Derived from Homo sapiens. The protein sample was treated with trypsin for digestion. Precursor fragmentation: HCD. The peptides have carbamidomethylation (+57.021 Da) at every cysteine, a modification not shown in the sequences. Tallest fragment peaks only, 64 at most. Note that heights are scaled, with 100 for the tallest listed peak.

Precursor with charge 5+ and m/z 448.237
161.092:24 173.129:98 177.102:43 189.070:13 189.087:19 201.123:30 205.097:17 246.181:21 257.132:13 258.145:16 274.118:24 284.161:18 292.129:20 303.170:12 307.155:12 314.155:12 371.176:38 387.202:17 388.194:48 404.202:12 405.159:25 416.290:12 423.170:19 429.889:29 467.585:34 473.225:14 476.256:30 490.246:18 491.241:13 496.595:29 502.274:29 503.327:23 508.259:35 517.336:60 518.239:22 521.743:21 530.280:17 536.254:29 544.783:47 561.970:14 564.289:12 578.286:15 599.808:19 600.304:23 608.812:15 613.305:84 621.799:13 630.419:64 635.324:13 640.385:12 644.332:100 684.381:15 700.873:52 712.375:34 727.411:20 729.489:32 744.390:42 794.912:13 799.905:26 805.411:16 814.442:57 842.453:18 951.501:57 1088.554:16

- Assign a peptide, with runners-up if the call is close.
  MGFSLLTSLAQHHSSHSGLVK (prob. 99%)

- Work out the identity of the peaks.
  y2 = 246.18; y4 = 416.29; y7 = 727.41; y8 = 814.44; y9 = 951.50; y9(2+) = 476.26; y10 = 1088.55; y10(2+) = 544.78; y11(2+) = 608.81; y12(2+) = 644.33; y12(3+) = 429.89; y13(2+) = 700.87; y13(3+) = 467.59; y14(2+) = 744.39; y14(3+) = 496.60; y15(2+) = 794.91; y15(3+) = 530.28; b2 = 189.07; b4 = 423.17; b5 = 536.25; y11-H2O(2+) = 599.81; y11-NH3(2+) = 600.30; y16-H2O(2+) = 842.45; b4-H2O = 405.16; b5-H2O = 518.24; b12-NH3(2+) = 635.32; a5 = 508.26; int TS-CO = 161.09; int SL-CO = 173.13; int GF-CO = 177.10; int TS = 189.09; int SL = 201.12; int GF = 205.10; int SGL = 258.15; int GFS-H2O = 274.12; int GFS = 292.13